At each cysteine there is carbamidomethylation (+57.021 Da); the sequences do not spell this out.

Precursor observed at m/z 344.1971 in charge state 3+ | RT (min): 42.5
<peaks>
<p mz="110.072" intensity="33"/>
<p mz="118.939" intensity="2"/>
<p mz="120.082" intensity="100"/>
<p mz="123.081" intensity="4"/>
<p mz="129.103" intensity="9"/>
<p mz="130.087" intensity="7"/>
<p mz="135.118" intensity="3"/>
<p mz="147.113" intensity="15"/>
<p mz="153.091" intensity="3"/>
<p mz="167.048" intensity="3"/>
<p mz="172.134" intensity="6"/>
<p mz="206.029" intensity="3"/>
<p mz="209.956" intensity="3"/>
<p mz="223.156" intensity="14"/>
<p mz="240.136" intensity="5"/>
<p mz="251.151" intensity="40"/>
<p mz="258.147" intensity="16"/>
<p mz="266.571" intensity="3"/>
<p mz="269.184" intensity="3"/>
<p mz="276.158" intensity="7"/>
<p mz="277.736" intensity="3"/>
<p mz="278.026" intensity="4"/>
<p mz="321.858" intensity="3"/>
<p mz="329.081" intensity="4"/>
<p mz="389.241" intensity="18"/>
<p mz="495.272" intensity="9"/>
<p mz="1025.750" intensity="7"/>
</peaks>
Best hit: HLPFFLEK
Estimated confidence: 0.99
Formula: C52H75N11O11; Monoisotopic mass: 1029.5648 Da; Mass error: +4.6 ppm; From protein: RUN and FYVE domain-containing protein 4 (RUFY4, Q6ZNE9); Organism: Homo sapiens; Measured neutral mass: 1029.569 Da
Peak labels: immonium H 110.07, immonium F 120.08, y1-18 129.10, y1-17 130.09, y1 147.11, a2 223.16, b2 251.15, y2-18 258.15, y2 276.16, y3 389.24, b4 495.27

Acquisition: The origin of the sample is Homo sapiens. The protein sample was treated with trypsin for digestion. How were the ions fragmented? By HCD.